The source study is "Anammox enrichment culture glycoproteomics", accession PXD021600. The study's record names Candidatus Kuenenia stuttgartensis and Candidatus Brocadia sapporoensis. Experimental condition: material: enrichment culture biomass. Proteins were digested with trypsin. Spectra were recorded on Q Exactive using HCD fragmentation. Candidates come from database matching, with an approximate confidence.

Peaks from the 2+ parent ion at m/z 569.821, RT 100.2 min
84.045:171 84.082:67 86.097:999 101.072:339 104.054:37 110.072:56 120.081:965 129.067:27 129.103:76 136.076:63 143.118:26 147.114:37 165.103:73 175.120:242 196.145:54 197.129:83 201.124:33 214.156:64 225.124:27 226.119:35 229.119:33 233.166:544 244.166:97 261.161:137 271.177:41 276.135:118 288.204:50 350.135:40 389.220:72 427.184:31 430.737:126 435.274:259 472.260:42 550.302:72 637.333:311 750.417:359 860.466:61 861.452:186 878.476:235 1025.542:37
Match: LFQLSDFIR
Confidence in the match: near certain
Modified residues: none
Formula: C54H83N13O14
Calculated mass: 1137.6182 Da
Explained intensity: 85%
Bonds covered: 8 of 8
Protein's organism: Kuenenia stuttgartiensis
Peak labels: imm. Q-NH3 84.045 | imm. L/I 86.097 | imm. Q 101.072 | imm. F 120.081 | y1 175.120 | internal LS 201.124 | a2 233.166 | b2 261.161 | y2-NH3 271.177 | internal FQ 276.135 | y2 288.204 | internal SDF 350.135 | b3 389.220 | y7-H2O++ 430.737 | y3 435.274 | y4 550.302 | y5 637.333 | y6 750.417 | y7-H2O 860.466 | y7-NH3 861.452 | y7 878.476 | y8 1025.542